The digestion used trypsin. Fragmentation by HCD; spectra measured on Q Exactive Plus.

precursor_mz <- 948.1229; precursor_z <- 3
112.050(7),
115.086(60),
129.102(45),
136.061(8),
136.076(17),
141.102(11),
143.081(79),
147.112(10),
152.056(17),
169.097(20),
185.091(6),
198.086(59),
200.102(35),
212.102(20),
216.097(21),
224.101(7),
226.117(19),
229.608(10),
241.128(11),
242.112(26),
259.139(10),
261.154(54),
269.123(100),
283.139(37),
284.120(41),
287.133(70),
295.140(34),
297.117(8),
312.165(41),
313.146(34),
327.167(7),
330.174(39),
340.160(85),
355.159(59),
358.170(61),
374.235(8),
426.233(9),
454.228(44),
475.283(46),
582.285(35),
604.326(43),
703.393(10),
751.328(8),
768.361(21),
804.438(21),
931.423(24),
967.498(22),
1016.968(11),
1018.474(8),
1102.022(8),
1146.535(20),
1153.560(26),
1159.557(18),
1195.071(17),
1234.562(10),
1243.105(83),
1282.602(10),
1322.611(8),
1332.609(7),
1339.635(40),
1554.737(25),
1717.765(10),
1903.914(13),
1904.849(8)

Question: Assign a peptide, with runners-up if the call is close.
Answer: AAGSAPADAVQWYSKGEGEYTVETINK, probability 0.99

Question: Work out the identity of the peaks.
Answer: 147.11 = y1 | 261.15 = y2 | 374.24 = y3 | 475.28 = y4 | 604.33 = y5 | 703.39 = y6 | 804.44 = y7 | 967.50 = y8 | 1153.56 = y10 | 1282.60 = y11 | 1339.64 = y12 | 1554.74 = y14 | 1903.91 = y16 | 1243.11 = y22^2 | 143.08 = b2 | 200.10 = b3 | 287.13 = b4 | 358.17 = b5 | 129.10 = y1-H2O | 1322.61 = y12-NH3 | 1234.56 = y22-NH3^2 | 269.12 = b4-H2O | 340.16 = b5-H2O | 115.09 = a2 | 259.14 = a4 | 330.17 = a5 | 141.10 = int(AP-CO) | 169.10 = int(AP) | 198.09 = int(AGS-H2O) | 216.10 = int(AGS) | 284.12 = int(PAD) | 313.15 = int(GSAP) | 327.17 = int(SAPA) | 355.16 = int(APAD) | 454.23 = int(PADAV) | 582.29 = int(PADAVQ) | 136.08 = imm(Y)

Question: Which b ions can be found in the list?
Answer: b2, b3, b4 and b5.

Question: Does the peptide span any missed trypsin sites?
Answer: The enzyme failed to cut after K15, giving a count of 1.

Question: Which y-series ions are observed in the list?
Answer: y1, y2, y3, y4, y5, y6, y7, y8, y10, y11, y12, y14, y16 and y22.